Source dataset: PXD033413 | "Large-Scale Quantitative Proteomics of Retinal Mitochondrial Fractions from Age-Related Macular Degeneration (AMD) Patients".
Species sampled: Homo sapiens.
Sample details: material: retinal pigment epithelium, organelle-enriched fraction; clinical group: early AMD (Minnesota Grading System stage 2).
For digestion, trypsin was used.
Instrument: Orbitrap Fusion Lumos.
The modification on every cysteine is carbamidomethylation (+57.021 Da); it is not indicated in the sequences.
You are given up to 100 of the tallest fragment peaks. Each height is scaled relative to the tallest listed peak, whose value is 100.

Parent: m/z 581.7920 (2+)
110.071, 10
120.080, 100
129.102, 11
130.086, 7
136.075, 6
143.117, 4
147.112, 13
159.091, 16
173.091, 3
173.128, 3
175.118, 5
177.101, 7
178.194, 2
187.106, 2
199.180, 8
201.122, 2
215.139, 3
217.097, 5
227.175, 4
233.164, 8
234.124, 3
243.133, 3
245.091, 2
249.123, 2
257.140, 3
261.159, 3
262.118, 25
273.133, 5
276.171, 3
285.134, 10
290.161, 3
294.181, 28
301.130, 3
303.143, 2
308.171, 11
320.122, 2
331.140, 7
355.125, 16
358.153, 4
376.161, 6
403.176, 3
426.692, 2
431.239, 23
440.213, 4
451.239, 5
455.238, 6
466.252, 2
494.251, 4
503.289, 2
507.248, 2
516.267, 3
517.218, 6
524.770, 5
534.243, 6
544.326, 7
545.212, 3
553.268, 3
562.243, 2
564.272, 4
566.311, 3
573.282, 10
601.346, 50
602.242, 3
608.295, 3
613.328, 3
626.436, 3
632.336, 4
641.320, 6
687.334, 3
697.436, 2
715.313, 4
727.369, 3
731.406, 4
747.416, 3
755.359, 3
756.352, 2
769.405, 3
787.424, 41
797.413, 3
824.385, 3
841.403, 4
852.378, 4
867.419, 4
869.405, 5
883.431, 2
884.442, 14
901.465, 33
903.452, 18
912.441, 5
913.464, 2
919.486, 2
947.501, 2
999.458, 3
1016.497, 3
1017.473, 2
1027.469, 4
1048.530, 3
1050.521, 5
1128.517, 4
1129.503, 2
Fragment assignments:
147.112,y1 +K
294.181,y2 +F
431.239,y3 +H
544.326,y4 +L
601.346,y5 +G
787.424,y6 +W
901.465,y7 +N
451.239,y7++
1048.530,y8 +F
524.770,y8++
262.118,b3 +GGF
376.161,b4 +N
562.243,b5 +W
869.405,b8 +GLH
129.102,y1-H2O
130.086,y1-NH3
276.171,y2-H2O
884.442,y7-NH3
358.153,b4-H2O
545.212,b5-NH3
602.242,b6-NH3
715.313,b7-NH3
852.378,b8-NH3
426.692,b8-NH3++
999.458,b9-NH3
234.124,a3
534.243,a5
573.282,parent-NH3++
257.140,int. HF-CO
273.133,int. NW-CO
285.134,int. HF
301.130,int. NW
308.171,int. GLH
455.238,int. GLHF
494.251,int. WGLH
110.071,imm(H)
120.080,imm(F)
159.091,imm(W)
Sequences that fit:
1. GGFNWGLHFK, 99%
PTMs: none | Chemical formula: C57H75N15O12 | Calculated monoisotopic mass: 1161.5720 Da | Matched intensity: 67% | Species: Homo sapiens | Neutral mass: 1161.569 Da | Stretches of unproven order: none